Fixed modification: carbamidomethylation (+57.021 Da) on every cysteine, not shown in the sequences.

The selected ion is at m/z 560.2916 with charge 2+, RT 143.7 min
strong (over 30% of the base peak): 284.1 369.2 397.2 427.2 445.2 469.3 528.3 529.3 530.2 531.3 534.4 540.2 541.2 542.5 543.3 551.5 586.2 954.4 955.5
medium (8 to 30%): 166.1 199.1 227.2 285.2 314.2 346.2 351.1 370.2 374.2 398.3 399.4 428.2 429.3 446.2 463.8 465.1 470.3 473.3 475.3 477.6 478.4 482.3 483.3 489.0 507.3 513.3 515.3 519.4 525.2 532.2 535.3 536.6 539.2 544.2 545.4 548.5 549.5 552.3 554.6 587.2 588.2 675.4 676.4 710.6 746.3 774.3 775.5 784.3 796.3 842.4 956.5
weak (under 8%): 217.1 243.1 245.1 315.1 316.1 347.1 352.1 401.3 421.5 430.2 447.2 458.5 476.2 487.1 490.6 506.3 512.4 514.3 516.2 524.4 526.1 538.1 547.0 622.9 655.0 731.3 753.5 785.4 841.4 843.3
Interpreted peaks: {"166.1": "y1", "217.1": "a2", "227.2": "b2-18", "245.1": "b2", "346.2": "a3", "374.2": "b3", "427.2": "b4-18", "445.2": "b4", "465.1": "y4", "551.5": "parent-18^2", "675.4": "y6", "746.3": "y7", "784.3": "b7", "785.4": "b7 iso1", "841.4": "b8", "954.4": "b9"}
Best candidate: MLEALPEGLF, probability 0.99
Calculated monoisotopic mass: 1118.5682 Da
Error: +0.4 ppm
Share of listed intensity explained: 19%
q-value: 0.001
Protein match: Carboxypeptidase N subunit 2 (CPN2, P22792)
Protein positions: 132-141
Residues whose order the peaks leave open: M1-L2, L5-P6

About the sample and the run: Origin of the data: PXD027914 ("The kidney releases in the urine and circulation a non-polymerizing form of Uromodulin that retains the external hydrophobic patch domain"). The sample under study is from Homo sapiens. Conditions of this sample: method: Orbitrap Fusion Lumos, chymotrypsin digest, CID. Digestion of the proteins employed chymotrypsin. Fragmentation mode: CID. The fragment scans are low resolution (about ±0.5 m/z).